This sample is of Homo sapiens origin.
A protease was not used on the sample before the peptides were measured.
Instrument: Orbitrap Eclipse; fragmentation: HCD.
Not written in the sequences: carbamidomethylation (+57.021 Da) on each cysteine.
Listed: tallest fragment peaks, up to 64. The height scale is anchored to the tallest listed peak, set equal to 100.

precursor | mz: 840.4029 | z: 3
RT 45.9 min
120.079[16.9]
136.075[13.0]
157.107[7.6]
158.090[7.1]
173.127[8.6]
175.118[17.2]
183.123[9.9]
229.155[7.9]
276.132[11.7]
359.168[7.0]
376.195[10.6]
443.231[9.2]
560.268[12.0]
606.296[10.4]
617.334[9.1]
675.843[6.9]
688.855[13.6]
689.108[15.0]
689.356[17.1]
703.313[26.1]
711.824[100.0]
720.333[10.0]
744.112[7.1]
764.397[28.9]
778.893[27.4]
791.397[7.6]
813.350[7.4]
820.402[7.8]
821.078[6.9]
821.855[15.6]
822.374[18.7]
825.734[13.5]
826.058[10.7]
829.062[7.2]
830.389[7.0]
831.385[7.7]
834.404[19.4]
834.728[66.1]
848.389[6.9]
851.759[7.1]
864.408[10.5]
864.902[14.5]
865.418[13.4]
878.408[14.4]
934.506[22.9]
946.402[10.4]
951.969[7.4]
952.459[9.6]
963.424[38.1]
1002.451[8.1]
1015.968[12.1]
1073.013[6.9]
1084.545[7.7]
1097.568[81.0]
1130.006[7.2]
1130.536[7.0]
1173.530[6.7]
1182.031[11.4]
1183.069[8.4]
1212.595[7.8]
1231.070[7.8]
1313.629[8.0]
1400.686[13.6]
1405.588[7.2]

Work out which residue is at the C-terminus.
R = arginine.

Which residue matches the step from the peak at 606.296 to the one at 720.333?
The step is 114.037; asparagine (N) has residue mass 114.043 and matches it.

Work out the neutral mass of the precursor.
It is 2518.187 Da, since (m/z − 1.00728) × 3 gives that value.

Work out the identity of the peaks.
immonium F = 120.079, immonium Y = 136.075, y1-18 = 157.107, y1-17 = 158.090, y1 = 175.118, int. FQ = 276.132, y3-17 = 359.168, y3 = 376.195, b4 = 443.231, b10(2+) = 560.268, b5 = 606.296, y5 = 617.334, b6-17 = 703.313, b13(2+) = 711.824, b6 = 720.333, y6 = 764.397, y13(2+) = 778.893, b15-17(2+) = 813.350, a8 = 820.402, b15(2+) = 821.855, b8-18 = 830.389, b8-17 = 831.385, precursor-18(3+) = 834.404, precursor-17(3+) = 834.728, b8 = 848.389, y15(2+) = 864.902, b16(2+) = 878.408, y8 = 934.506, b9-17 = 946.402, b9 = 963.424, b18(2+) = 1015.968, y9 = 1097.568, y21-17(2+) = 1173.530, y21(2+) = 1182.031, y10 = 1212.595, y11 = 1313.629, y12 = 1400.686, b13-17 = 1405.588

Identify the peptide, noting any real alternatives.
RATNYNAGDRSTDYGIFQINSR (99%)

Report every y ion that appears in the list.
y1, y3, y5, y6, y8, y9, y10, y11, y12, y13, y15 and y21.